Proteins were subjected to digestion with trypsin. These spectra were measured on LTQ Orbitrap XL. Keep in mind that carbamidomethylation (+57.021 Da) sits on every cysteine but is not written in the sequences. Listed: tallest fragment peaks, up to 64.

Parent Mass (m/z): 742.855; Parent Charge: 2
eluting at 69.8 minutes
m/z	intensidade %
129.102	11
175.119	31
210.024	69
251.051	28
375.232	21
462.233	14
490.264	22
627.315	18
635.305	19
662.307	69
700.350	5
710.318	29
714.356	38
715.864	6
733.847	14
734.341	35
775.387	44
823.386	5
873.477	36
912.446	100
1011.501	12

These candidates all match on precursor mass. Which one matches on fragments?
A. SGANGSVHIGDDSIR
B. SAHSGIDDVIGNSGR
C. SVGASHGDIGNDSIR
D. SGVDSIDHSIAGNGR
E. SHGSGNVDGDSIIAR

Final answer: A, SGANGSVHIGDDSIR. Ion types: b and y; matched: 8 for A, 1 for B, 3 for C, 1 for D and 1 for E.

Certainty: near certain
What each peak is:
175.119 y1
375.232 y3
490.264 y4
662.307 y6
775.387 y7
912.446 y8
635.305 y12²⁺
710.318 b8
733.847 p-H2O²⁺
734.341 p-NH3²⁺